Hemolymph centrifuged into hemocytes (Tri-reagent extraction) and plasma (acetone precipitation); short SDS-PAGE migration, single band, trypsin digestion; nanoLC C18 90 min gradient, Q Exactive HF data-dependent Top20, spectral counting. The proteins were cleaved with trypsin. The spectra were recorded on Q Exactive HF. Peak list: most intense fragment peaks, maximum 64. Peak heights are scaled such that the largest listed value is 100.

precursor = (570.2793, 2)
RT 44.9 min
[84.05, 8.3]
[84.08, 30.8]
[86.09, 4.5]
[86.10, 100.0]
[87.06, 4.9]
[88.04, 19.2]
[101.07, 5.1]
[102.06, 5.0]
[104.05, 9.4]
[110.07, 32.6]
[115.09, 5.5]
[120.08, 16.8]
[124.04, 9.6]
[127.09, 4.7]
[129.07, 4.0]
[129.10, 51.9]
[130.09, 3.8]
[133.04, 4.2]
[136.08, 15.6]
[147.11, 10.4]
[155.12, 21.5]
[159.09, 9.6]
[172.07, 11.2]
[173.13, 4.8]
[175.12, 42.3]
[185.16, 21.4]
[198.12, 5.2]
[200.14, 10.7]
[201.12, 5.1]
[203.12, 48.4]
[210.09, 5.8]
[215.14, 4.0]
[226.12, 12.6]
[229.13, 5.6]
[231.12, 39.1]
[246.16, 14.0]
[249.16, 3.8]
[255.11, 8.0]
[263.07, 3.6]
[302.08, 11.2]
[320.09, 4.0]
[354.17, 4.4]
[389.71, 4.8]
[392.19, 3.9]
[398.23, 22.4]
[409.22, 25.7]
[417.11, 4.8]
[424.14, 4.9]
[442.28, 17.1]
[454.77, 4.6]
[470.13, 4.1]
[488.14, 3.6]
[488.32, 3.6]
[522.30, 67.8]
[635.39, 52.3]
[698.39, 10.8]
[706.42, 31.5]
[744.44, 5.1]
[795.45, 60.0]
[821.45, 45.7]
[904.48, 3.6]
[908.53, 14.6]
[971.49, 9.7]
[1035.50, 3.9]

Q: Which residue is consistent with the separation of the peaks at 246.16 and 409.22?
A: It works out to 163.06, which fits tyrosine (Y) (residue mass 163.06).

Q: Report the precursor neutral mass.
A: 1138.544 Da, obtained as 2 × (m/z − 1.00728).

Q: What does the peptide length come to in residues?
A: Residues: 10.

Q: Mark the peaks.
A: 86.10: imm(L/I); 87.06: a1; 88.04: imm(D); 104.05: imm(M); 136.08: imm(Y); 172.07: b2; 175.12: y1; 229.13: y2-NH3; 246.16: y2; 255.11: b3-CH4SO; 263.07: internal-M[Oxidation]D; 302.08: b3-NH3; 320.09: internal-GM[Oxidation]D; 392.19: y3-NH3; 409.22: y3; 417.11: b4-NH3; 488.14: b5-NH3; 522.30: y4; 635.39: y5; 706.42: y6; 821.45: y7

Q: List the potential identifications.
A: NGM[Oxidation]DAILYAR, very strong